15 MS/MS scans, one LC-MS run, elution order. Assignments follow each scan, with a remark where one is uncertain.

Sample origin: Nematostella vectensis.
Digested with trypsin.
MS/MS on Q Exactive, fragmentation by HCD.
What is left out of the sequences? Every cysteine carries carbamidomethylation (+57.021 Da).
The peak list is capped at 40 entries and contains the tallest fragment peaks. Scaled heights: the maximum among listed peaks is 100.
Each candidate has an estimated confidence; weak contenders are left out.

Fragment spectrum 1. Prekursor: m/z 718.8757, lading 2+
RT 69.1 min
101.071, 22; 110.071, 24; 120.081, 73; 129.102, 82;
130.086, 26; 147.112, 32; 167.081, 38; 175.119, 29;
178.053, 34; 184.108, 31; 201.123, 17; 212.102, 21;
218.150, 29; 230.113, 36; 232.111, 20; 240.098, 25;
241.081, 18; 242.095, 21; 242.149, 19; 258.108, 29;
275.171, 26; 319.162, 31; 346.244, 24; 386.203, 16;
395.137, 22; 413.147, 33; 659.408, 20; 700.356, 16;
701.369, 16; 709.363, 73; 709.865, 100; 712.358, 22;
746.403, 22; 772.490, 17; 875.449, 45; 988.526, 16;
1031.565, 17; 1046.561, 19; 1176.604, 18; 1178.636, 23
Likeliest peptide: QEFGSDLEALKAK with an M+1 precursor, firm
Peak assignments:
101.071, 22 [a(1)]; 110.071, 24 [unknown]; 120.081, 73 [immonium F]; 129.102, 82 [y(1)-H2O];
130.086, 26 [y(1)-NH3]; 147.112, 32 [y(1)]; 167.081, 38 [unknown]; 175.119, 29 [unknown];
178.053, 34 [unknown]; 184.108, 31 [unknown]; 201.123, 17 [y(2)-NH3]; 212.102, 21 [unknown];
218.150, 29 [y(2)]; 230.113, 36 [a(2)]; 232.111, 20 [unknown]; 240.098, 25 [b(2)-H2O];
241.081, 18 [b(2)-NH3]; 242.095, 21 [unknown]; 242.149, 19 [unknown]; 258.108, 29 [b(2)];
275.171, 26 [unknown]; 319.162, 31 [unknown]; 346.244, 24 [y(3)]; 386.203, 16 [unknown];
395.137, 22 [unknown]; 413.147, 33 [unknown]; 659.408, 20 [y(6)]; 700.356, 16 [unknown];
701.369, 16 [unknown]; 709.363, 73 [precursor-H2O^2]; 709.865, 100 [precursor-NH3^2]; 712.358, 22 [unknown];
746.403, 22 [unknown]; 772.490, 17 [y(7)]; 875.449, 45 [unknown]; 988.526, 16 [unknown];
1031.565, 17 [y(10)]; 1046.561, 19 [unknown]; 1176.604, 18 [unknown]; 1178.636, 23 [y(11)]

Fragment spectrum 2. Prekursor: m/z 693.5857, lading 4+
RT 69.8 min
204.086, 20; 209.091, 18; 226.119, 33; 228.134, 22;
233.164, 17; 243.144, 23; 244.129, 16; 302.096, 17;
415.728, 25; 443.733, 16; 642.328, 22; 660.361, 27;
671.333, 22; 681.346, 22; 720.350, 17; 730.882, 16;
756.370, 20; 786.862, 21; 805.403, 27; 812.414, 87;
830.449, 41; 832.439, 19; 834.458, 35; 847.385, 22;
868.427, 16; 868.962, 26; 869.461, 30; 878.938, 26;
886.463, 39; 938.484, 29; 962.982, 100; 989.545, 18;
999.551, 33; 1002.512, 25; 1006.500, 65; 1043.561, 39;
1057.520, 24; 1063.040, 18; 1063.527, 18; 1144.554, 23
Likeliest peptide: AIADDCLSPAFVANHADTAPNSTQRK with an M+1 precursor, good
Peak assignments:
204.086, 20 [unknown]; 209.091, 18 [unknown]; 226.119, 33 [unknown]; 228.134, 22 [unknown];
233.164, 17 [unknown]; 243.144, 23 [unknown]; 244.129, 16 [unknown]; 302.096, 17 [int(ADD)];
415.728, 25 [y(7)^2]; 443.733, 16 [unknown]; 642.328, 22 [y(18)^3]; 660.361, 27 [unknown];
671.333, 22 [y(19)^3]; 681.346, 22 [unknown]; 720.350, 17 [y(13)^2]; 730.882, 16 [unknown];
756.370, 20 [unknown]; 786.862, 21 [unknown]; 805.403, 27 [y(15)^2]; 812.414, 87 [unknown];
830.449, 41 [y(7)]; 832.439, 19 [unknown]; 834.458, 35 [unknown]; 847.385, 22 [unknown];
868.427, 16 [unknown]; 868.962, 26 [unknown]; 869.461, 30 [unknown]; 878.938, 26 [y(16)^2];
886.463, 39 [unknown]; 938.484, 29 [unknown]; 962.982, 100 [y(18)^2]; 989.545, 18 [unknown];
999.551, 33 [unknown]; 1002.512, 25 [unknown]; 1006.500, 65 [y(19)^2]; 1043.561, 39 [unknown];
1057.520, 24 [unknown]; 1063.040, 18 [y(20)^2]; 1063.527, 18 [unknown]; 1144.554, 23 [unknown]

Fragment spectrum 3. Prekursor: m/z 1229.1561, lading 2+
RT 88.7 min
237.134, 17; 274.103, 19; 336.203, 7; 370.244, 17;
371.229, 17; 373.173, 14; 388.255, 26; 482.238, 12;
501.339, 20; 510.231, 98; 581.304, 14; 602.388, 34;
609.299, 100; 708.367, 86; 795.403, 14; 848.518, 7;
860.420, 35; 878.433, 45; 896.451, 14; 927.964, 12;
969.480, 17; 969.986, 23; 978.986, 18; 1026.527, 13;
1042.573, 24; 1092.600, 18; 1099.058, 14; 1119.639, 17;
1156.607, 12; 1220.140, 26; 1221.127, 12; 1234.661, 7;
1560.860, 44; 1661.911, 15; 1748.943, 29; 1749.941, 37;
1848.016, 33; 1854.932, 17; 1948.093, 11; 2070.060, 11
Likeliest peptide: unidentified

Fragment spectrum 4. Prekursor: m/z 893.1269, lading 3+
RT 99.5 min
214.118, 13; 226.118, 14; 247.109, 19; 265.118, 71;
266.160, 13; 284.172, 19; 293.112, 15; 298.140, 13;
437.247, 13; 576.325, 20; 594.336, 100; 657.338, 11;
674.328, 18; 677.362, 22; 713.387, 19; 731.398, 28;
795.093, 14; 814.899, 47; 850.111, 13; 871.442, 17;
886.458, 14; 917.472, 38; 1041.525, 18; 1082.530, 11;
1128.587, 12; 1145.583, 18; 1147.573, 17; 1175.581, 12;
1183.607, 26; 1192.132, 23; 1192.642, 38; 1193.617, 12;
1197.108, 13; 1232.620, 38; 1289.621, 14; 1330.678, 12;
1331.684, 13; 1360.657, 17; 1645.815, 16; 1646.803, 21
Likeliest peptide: EYPQRPPTLTFISDIWHPNVHK with an M+2 precursor, firm
Peak assignments:
214.118, 13 [int(NV)]; 226.118, 14 [int(PQ)]; 247.109, 19 [unknown]; 265.118, 71 [a(2)];
266.160, 13 [y(2)-H2O]; 284.172, 19 [y(2)]; 293.112, 15 [b(2)]; 298.140, 13 [unknown];
437.247, 13 [unknown]; 576.325, 20 [int(PQRPP)]; 594.336, 100 [y(5)]; 657.338, 11 [b(11)-NH3^2];
674.328, 18 [b(5)]; 677.362, 22 [unknown]; 713.387, 19 [b(12)-H2O^2]; 731.398, 28 [y(6)];
795.093, 14 [y(20)^3]; 814.899, 47 [b(14)-NH3^2]; 850.111, 13 [unknown]; 871.442, 17 [b(15)-NH3^2];
886.458, 14 [precursor-H2O^3]; 917.472, 38 [y(7)]; 1041.525, 18 [b(17)^2]; 1082.530, 11 [unknown];
1128.587, 12 [unknown]; 1145.583, 18 [y(9)]; 1147.573, 17 [unknown]; 1175.581, 12 [unknown];
1183.607, 26 [b(10)]; 1192.132, 23 [y(20)^2]; 1192.642, 38 [y(20)^2+i]; 1193.617, 12 [unknown];
1197.108, 13 [unknown]; 1232.620, 38 [y(10)]; 1289.621, 14 [unknown]; 1330.678, 12 [b(11)];
1331.684, 13 [b(11)+i]; 1360.657, 17 [unknown]; 1645.815, 16 [b(14)]; 1646.803, 21 [unknown]

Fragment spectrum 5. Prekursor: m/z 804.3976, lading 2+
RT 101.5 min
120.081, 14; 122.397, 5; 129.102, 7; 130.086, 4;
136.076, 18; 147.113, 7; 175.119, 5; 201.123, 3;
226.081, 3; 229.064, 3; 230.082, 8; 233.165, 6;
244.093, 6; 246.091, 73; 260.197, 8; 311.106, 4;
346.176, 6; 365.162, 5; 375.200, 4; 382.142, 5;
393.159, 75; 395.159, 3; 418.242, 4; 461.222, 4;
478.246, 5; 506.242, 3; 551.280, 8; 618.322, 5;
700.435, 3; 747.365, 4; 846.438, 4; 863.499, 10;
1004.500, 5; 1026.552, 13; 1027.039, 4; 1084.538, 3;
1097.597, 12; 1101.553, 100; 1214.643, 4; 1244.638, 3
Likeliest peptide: MNFIPSAVEAEVGSR with an M+1 precursor, firm
Peak assignments:
120.081, 14 [immonium F]; 122.397, 5 [unknown]; 129.102, 7 [unknown]; 130.086, 4 [unknown];
136.076, 18 [unknown]; 147.113, 7 [unknown]; 175.119, 5 [y(1)]; 201.123, 3 [unknown];
226.081, 3 [unknown]; 229.064, 3 [b(2)-NH3]; 230.082, 8 [unknown]; 233.165, 6 [unknown];
244.093, 6 [unknown]; 246.091, 73 [b(2)]; 260.197, 8 [unknown]; 311.106, 4 [unknown];
346.176, 6 [unknown]; 365.162, 5 [a(3)]; 375.200, 4 [int(NFI)]; 382.142, 5 [unknown];
393.159, 75 [b(3)]; 395.159, 3 [unknown]; 418.242, 4 [y(4)]; 461.222, 4 [unknown];
478.246, 5 [a(4)]; 506.242, 3 [b(4)]; 551.280, 8 [y(11)^2]; 618.322, 5 [y(6)];
700.435, 3 [unknown]; 747.365, 4 [y(7)]; 846.438, 4 [y(8)]; 863.499, 10 [unknown];
1004.500, 5 [y(10)]; 1026.552, 13 [unknown]; 1027.039, 4 [unknown]; 1084.538, 3 [y(11)-NH3];
1097.597, 12 [unknown]; 1101.553, 100 [y(11)]; 1214.643, 4 [y(12)]; 1244.638, 3 [unknown]

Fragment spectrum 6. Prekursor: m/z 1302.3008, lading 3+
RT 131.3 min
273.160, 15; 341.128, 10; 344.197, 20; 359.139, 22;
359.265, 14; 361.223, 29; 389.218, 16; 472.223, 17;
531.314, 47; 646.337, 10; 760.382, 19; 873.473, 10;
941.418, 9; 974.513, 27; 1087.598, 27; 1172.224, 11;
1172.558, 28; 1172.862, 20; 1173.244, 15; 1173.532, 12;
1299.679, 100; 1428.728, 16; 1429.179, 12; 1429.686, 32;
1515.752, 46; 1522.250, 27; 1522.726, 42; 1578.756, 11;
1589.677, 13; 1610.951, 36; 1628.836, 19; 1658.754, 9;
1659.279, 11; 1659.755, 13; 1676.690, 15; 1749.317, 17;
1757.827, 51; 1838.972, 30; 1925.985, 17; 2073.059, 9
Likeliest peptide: GIAFPTCISVNNCVCHFSPLLSEPDITLNDGDLVK with an M+2 precursor, firm
Peak assignments:
273.160, 15 [unknown]; 341.128, 10 [int(PTC-H2O)]; 344.197, 20 [unknown]; 359.139, 22 [int(PTC)];
359.265, 14 [y(3)]; 361.223, 29 [a(4)]; 389.218, 16 [b(4)]; 472.223, 17 [int(PTCI)];
531.314, 47 [y(5)]; 646.337, 10 [y(6)]; 760.382, 19 [y(7)]; 873.473, 10 [y(8)];
941.418, 9 [unknown]; 974.513, 27 [y(9)]; 1087.598, 27 [y(10)]; 1172.224, 11 [unknown];
1172.558, 28 [unknown]; 1172.862, 20 [unknown]; 1173.244, 15 [unknown]; 1173.532, 12 [unknown];
1299.679, 100 [y(12)]; 1428.728, 16 [y(13)]; 1429.179, 12 [y(25)^2]; 1429.686, 32 [y(25)^2+i];
1515.752, 46 [y(14)]; 1522.250, 27 [unknown]; 1522.726, 42 [unknown]; 1578.756, 11 [y(28)^2];
1589.677, 13 [unknown]; 1610.951, 36 [unknown]; 1628.836, 19 [y(15)]; 1658.754, 9 [unknown];
1659.279, 11 [unknown]; 1659.755, 13 [unknown]; 1676.690, 15 [unknown]; 1749.317, 17 [y(31)-NH3^2];
1757.827, 51 [y(31)^2]; 1838.972, 30 [y(17)]; 1925.985, 17 [y(18)]; 2073.059, 9 [y(19)]

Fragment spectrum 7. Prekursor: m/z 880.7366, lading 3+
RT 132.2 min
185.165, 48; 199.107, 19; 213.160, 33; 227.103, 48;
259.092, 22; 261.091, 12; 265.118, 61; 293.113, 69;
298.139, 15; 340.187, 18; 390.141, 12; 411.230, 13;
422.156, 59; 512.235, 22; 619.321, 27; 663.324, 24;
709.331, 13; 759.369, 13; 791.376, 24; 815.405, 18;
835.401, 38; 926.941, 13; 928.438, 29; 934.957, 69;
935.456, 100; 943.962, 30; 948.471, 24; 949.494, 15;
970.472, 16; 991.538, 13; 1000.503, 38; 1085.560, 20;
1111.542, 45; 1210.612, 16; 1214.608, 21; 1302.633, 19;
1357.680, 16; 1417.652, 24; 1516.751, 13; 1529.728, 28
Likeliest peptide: YEEMFAPEIGDFVYITDHAYTK with an M+1 precursor, firm
Peak assignments:
185.165, 48 [unknown]; 199.107, 19 [int(PE-CO)]; 213.160, 33 [unknown]; 227.103, 48 [int(PE)];
259.092, 22 [int(EE)]; 261.091, 12 [int(EM)]; 265.118, 61 [a(2)]; 293.113, 69 [b(2)];
298.139, 15 [int(APE)]; 340.187, 18 [int(PEI)]; 390.141, 12 [unknown]; 411.230, 13 [unknown];
422.156, 59 [b(3)]; 512.235, 22 [int(PEIGD)]; 619.321, 27 [y(5)]; 663.324, 24 [unknown];
709.331, 13 [unknown]; 759.369, 13 [unknown]; 791.376, 24 [unknown]; 815.405, 18 [unknown];
835.401, 38 [y(7)]; 926.941, 13 [unknown]; 928.438, 29 [unknown]; 934.957, 69 [y(16)^2];
935.456, 100 [y(16)^2+i]; 943.962, 30 [unknown]; 948.471, 24 [y(8)]; 949.494, 15 [unknown];
970.472, 16 [y(17)^2]; 991.538, 13 [unknown]; 1000.503, 38 [unknown]; 1085.560, 20 [unknown];
1111.542, 45 [y(9)]; 1210.612, 16 [y(10)]; 1214.608, 21 [unknown]; 1302.633, 19 [unknown];
1357.680, 16 [y(11)]; 1417.652, 24 [unknown]; 1516.751, 13 [unknown]; 1529.728, 28 [y(13)]

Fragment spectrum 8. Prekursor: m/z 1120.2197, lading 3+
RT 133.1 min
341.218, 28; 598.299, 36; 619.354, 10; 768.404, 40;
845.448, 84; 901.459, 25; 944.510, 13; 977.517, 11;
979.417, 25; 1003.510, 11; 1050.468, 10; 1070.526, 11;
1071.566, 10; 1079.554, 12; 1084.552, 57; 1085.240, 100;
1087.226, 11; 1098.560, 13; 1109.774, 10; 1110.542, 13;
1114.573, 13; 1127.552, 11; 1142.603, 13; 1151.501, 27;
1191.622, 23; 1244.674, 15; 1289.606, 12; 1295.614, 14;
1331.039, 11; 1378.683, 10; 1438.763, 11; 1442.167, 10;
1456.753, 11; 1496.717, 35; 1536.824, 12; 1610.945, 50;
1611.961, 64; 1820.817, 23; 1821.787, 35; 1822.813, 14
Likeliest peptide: GIPSGWAVPIGTSVTLPN(deam)TEDLTASTSYSFCK with an M+1 precursor, speculative; GIPSGWAVPIGTSVTLPNTEDLTASTSYSFCK with an M+2 precursor, speculative
The extra dalton could be deamidation or an isotope peak.
Peak assignments (top candidate):
341.218, 28 [unknown]; 598.299, 36 [b(6)]; 619.354, 10 [unknown]; 768.404, 40 [b(8)];
845.448, 84 [unknown]; 901.459, 25 [unknown]; 944.510, 13 [unknown]; 977.517, 11 [unknown];
979.417, 25 [y(8)]; 1003.510, 11 [unknown]; 1050.468, 10 [unknown]; 1070.526, 11 [unknown];
1071.566, 10 [unknown]; 1079.554, 12 [unknown]; 1084.552, 57 [unknown]; 1085.240, 100 [unknown];
1087.226, 11 [unknown]; 1098.560, 13 [unknown]; 1109.774, 10 [unknown]; 1110.542, 13 [unknown];
1114.573, 13 [unknown]; 1127.552, 11 [unknown]; 1142.603, 13 [unknown]; 1151.501, 27 [y(10)];
1191.622, 23 [unknown]; 1244.674, 15 [unknown]; 1289.606, 12 [unknown]; 1295.614, 14 [y(24)^2];
1331.039, 11 [unknown]; 1378.683, 10 [unknown]; 1438.763, 11 [unknown]; 1442.167, 10 [unknown];
1456.753, 11 [unknown]; 1496.717, 35 [unknown]; 1536.824, 12 [unknown]; 1610.945, 50 [unknown];
1611.961, 64 [unknown]; 1820.817, 23 [unknown]; 1821.787, 35 [y(16)]; 1822.813, 14 [unknown]

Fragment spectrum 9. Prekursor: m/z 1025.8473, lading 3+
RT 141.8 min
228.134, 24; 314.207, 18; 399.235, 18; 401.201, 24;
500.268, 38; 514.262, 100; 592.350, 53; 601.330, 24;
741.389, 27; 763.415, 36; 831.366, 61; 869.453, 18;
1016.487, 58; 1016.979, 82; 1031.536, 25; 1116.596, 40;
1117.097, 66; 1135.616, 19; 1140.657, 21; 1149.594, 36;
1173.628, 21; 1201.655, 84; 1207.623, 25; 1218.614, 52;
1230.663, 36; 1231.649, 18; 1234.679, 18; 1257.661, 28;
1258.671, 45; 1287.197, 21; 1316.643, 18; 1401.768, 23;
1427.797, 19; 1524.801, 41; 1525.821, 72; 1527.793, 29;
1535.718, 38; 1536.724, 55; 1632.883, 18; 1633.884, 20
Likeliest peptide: HVDYLIQCTNTDNVSIPNLAEILFER with an M+1 precursor, tentative
Peak assignments:
228.134, 24 [unknown]; 314.207, 18 [unknown]; 399.235, 18 [unknown]; 401.201, 24 [unknown];
500.268, 38 [unknown]; 514.262, 100 [unknown]; 592.350, 53 [unknown]; 601.330, 24 [y(10)^2];
741.389, 27 [b(6)]; 763.415, 36 [unknown]; 831.366, 61 [unknown]; 869.453, 18 [b(7)];
1016.487, 58 [unknown]; 1016.979, 82 [unknown]; 1031.536, 25 [unknown]; 1116.596, 40 [unknown];
1117.097, 66 [unknown]; 1135.616, 19 [unknown]; 1140.657, 21 [unknown]; 1149.594, 36 [unknown];
1173.628, 21 [unknown]; 1201.655, 84 [y(10)]; 1207.623, 25 [unknown]; 1218.614, 52 [unknown];
1230.663, 36 [unknown]; 1231.649, 18 [unknown]; 1234.679, 18 [unknown]; 1257.661, 28 [unknown];
1258.671, 45 [unknown]; 1287.197, 21 [unknown]; 1316.643, 18 [unknown]; 1401.768, 23 [y(12)];
1427.797, 19 [unknown]; 1524.801, 41 [unknown]; 1525.821, 72 [unknown]; 1527.793, 29 [unknown];
1535.718, 38 [unknown]; 1536.724, 55 [unknown]; 1632.883, 18 [unknown]; 1633.884, 20 [unknown]

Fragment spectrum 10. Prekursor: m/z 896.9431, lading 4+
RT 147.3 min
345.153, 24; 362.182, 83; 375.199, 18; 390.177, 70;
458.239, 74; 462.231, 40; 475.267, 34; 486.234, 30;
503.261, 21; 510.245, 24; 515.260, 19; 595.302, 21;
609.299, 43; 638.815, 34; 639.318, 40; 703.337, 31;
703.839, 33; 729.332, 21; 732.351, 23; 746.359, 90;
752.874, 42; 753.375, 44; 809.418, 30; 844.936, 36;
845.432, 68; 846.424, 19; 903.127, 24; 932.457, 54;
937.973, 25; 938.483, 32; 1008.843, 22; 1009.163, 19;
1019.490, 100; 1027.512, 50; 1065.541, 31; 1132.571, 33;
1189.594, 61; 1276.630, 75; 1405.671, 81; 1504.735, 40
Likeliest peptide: AGNFIGWMFVDDKN(deam)LSVALVESGLSSVHFSAER with an M+1 precursor, fair; AGNFIGWMFVDDKNLSVALVESGLSSVHFSAER with an M+2 precursor, speculative
The extra dalton could be deamidation or an isotope peak.
Peak assignments (top candidate):
345.153, 24 [unknown]; 362.182, 83 [a(4)]; 375.199, 18 [y(3)]; 390.177, 70 [b(4)];
458.239, 74 [unknown]; 462.231, 40 [y(4)]; 475.267, 34 [a(5)]; 486.234, 30 [b(5)-NH3];
503.261, 21 [b(5)]; 510.245, 24 [y(9)^2]; 515.260, 19 [unknown]; 595.302, 21 [y(11)^2];
609.299, 43 [y(5)]; 638.815, 34 [y(12)^2]; 639.318, 40 [y(12)^2+i]; 703.337, 31 [y(13)^2];
703.839, 33 [y(13)^2+i]; 729.332, 21 [b(7)-NH3]; 732.351, 23 [b(13)-H2O^2]; 746.359, 90 [b(7)];
752.874, 42 [y(14)^2]; 753.375, 44 [y(14)^2+i]; 809.418, 30 [y(15)^2]; 844.936, 36 [y(16)^2];
845.432, 68 [y(7)]; 846.424, 19 [unknown]; 903.127, 24 [y(25)^3]; 932.457, 54 [y(8)];
937.973, 25 [y(18)^2]; 938.483, 32 [unknown]; 1008.843, 22 [y(27)^3]; 1009.163, 19 [unknown];
1019.490, 100 [y(9)]; 1027.512, 50 [unknown]; 1065.541, 31 [y(29)^3]; 1132.571, 33 [y(10)];
1189.594, 61 [y(11)]; 1276.630, 75 [y(12)]; 1405.671, 81 [y(13)]; 1504.735, 40 [y(14)]

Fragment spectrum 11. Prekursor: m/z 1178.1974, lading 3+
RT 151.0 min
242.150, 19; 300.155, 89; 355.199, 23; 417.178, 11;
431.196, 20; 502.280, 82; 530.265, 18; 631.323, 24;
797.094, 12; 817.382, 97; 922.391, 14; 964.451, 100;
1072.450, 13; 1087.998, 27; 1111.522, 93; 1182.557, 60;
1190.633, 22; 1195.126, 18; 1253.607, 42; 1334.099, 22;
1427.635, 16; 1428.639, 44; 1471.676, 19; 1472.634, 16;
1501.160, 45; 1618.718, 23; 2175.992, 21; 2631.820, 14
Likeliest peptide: ALDMVFGMDQFTPDSKEFSMAAFFGEEPVMR with an M+2 precursor, good
Peak assignments:
242.150, 19 [unknown]; 300.155, 89 [b(3)]; 355.199, 23 [unknown]; 417.178, 11 [unknown];
431.196, 20 [b(4)]; 502.280, 82 [y(4)]; 530.265, 18 [b(5)]; 631.323, 24 [y(5)];
797.094, 12 [unknown]; 817.382, 97 [y(7)]; 922.391, 14 [unknown]; 964.451, 100 [y(8)];
1072.450, 13 [unknown]; 1087.998, 27 [y(19)^2]; 1111.522, 93 [y(9)]; 1182.557, 60 [y(10)];
1190.633, 22 [unknown]; 1195.126, 18 [unknown]; 1253.607, 42 [y(11)]; 1334.099, 22 [unknown];
1427.635, 16 [y(25)^2]; 1428.639, 44 [unknown]; 1471.676, 19 [y(13)]; 1472.634, 16 [unknown];
1501.160, 45 [y(26)^2]; 1618.718, 23 [y(14)]; 2175.992, 21 [unknown]; 2631.820, 14 [unknown]

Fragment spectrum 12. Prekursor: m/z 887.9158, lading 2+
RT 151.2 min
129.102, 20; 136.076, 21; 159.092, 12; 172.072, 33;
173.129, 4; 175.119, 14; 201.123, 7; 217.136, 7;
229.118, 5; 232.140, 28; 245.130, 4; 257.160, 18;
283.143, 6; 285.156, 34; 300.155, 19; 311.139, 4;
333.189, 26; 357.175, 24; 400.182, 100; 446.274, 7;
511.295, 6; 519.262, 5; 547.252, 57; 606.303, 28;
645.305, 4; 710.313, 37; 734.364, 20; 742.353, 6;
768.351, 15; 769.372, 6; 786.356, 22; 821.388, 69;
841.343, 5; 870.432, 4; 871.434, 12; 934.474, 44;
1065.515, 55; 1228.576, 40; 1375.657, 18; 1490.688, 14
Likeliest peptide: (carb)-GALDFYMLSQCITGR, good
Peak assignments:
129.102, 20 [unknown]; 136.076, 21 [immonium Y]; 159.092, 12 [unknown]; 172.072, 33 [b(2)];
173.129, 4 [int(LS-CO)]; 175.119, 14 [y(1)]; 201.123, 7 [int(LS)]; 217.136, 7 [int(ML-CO)];
229.118, 5 [int(LD)]; 232.140, 28 [y(2)]; 245.130, 4 [int(ML)]; 257.160, 18 [a(3)];
283.143, 6 [int(FY-CO)]; 285.156, 34 [b(3)]; 300.155, 19 [int(ALD)]; 311.139, 4 [int(FY)];
333.189, 26 [y(3)]; 357.175, 24 [unknown]; 400.182, 100 [b(4)]; 446.274, 7 [y(4)];
511.295, 6 [unknown]; 519.262, 5 [unknown]; 547.252, 57 [b(5)]; 606.303, 28 [y(5)];
645.305, 4 [unknown]; 710.313, 37 [b(6)]; 734.364, 20 [y(6)]; 742.353, 6 [unknown];
768.351, 15 [unknown]; 769.372, 6 [unknown]; 786.356, 22 [unknown]; 821.388, 69 [y(7)];
841.343, 5 [b(7)]; 870.432, 4 [unknown]; 871.434, 12 [unknown]; 934.474, 44 [y(8)];
1065.515, 55 [y(9)]; 1228.576, 40 [y(10)]; 1375.657, 18 [y(11)]; 1490.688, 14 [y(12)]

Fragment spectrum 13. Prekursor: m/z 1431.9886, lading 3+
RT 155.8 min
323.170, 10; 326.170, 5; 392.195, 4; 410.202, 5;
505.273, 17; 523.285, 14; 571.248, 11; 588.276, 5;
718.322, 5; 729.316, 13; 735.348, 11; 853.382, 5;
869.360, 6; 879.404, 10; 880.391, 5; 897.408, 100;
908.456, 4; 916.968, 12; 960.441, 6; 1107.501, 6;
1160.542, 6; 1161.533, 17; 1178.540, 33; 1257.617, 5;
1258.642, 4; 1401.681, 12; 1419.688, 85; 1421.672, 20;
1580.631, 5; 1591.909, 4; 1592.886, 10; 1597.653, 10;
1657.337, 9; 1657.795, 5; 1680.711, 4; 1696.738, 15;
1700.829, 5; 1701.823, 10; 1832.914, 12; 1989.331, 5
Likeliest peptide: YFSDENIEEENNLVPEVSNTGFQFAPPQSIPATGFNFGS with an M+1 precursor, tentative; YFSDENIEEENNLVPEVSN(deam)TGFQFAPPQSIPATGFNFGS, speculative
The extra dalton could be deamidation or an isotope peak.
Peak assignments (top candidate):
323.170, 10 [int(PPQ)]; 326.170, 5 [int(VPE)]; 392.195, 4 [unknown]; 410.202, 5 [int(PPQS)];
505.273, 17 [unknown]; 523.285, 14 [int(PPQSI)]; 571.248, 11 [y(5)]; 588.276, 5 [int(PATGFN)];
718.322, 5 [unknown]; 729.316, 13 [y(7)]; 735.348, 11 [unknown]; 853.382, 5 [unknown];
869.360, 6 [b(7)]; 879.404, 10 [y(9)-H2O]; 880.391, 5 [y(9)-NH3]; 897.408, 100 [y(9)];
908.456, 4 [unknown]; 916.968, 12 [unknown]; 960.441, 6 [unknown]; 1107.501, 6 [unknown];
1160.542, 6 [unknown]; 1161.533, 17 [unknown]; 1178.540, 33 [unknown]; 1257.617, 5 [unknown];
1258.642, 4 [unknown]; 1401.681, 12 [y(14)-H2O]; 1419.688, 85 [y(14)]; 1421.672, 20 [unknown];
1580.631, 5 [b(13)-NH3]; 1591.909, 4 [unknown]; 1592.886, 10 [unknown]; 1597.653, 10 [b(13)];
1657.337, 9 [unknown]; 1657.795, 5 [unknown]; 1680.711, 4 [unknown]; 1696.738, 15 [b(14)];
1700.829, 5 [unknown]; 1701.823, 10 [unknown]; 1832.914, 12 [unknown]; 1989.331, 5 [unknown]

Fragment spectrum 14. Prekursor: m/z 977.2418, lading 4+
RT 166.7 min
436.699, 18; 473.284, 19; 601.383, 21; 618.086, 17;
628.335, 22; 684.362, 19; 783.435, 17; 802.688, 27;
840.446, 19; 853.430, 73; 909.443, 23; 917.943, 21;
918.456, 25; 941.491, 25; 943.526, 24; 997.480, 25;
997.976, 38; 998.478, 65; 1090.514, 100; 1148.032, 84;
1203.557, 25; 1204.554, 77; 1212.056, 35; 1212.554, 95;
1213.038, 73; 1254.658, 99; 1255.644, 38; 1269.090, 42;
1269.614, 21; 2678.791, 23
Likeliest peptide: DIKPETVGTIAEILQDWCQSCDSILNSIDKQIGR with an M+3 precursor, fair; DIKPETVGTIAEILQ(deam)DWCQSCDSILNSIDKQIGR with an M+2 precursor, speculative
The extra dalton could be deamidation or an isotope peak.
Peak assignments (top candidate):
436.699, 18 [unknown]; 473.284, 19 [y(4)]; 601.383, 21 [y(5)]; 618.086, 17 [unknown];
628.335, 22 [unknown]; 684.362, 19 [b(6)]; 783.435, 17 [b(7)]; 802.688, 27 [unknown];
840.446, 19 [b(8)]; 853.430, 73 [y(15)^2]; 909.443, 23 [unknown]; 917.943, 21 [unknown];
918.456, 25 [unknown]; 941.491, 25 [b(9)]; 943.526, 24 [unknown]; 997.480, 25 [y(17)^2];
997.976, 38 [y(17)^2+i]; 998.478, 65 [y(17)^2+2i]; 1090.514, 100 [y(18)^2]; 1148.032, 84 [y(19)^2];
1203.557, 25 [y(20)-NH3^2]; 1204.554, 77 [unknown]; 1212.056, 35 [y(20)^2]; 1212.554, 95 [y(20)^2+i];
1213.038, 73 [unknown]; 1254.658, 99 [b(12)]; 1255.644, 38 [unknown]; 1269.090, 42 [unknown];
1269.614, 21 [unknown]; 2678.791, 23 [unknown]

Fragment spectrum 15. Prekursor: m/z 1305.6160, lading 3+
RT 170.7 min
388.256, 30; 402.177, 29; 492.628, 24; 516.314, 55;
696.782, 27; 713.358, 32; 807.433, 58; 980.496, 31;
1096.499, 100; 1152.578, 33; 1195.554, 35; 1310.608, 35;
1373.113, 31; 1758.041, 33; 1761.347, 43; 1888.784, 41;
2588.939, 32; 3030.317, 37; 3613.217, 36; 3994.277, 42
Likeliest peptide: GDLTNWQQLLPTLCQLLDSEDYN(deam)VCEGSFGALQK with an M+1 precursor, tentative
Peak assignments:
388.256, 30 [y(3)]; 402.177, 29 [int(TNW)]; 492.628, 24 [unknown]; 516.314, 55 [y(5)];
696.782, 27 [unknown]; 713.358, 32 [int(PTLCQL)]; 807.433, 58 [y(8)]; 980.496, 31 [unknown];
1096.499, 100 [y(10)]; 1152.578, 33 [b(10)-NH3]; 1195.554, 35 [y(11)]; 1310.608, 35 [y(12)];
1373.113, 31 [y(24)^2]; 1758.041, 33 [unknown]; 1761.347, 43 [unknown]; 1888.784, 41 [unknown];
2588.939, 32 [unknown]; 3030.317, 37 [unknown]; 3613.217, 36 [unknown]; 3994.277, 42 [unknown]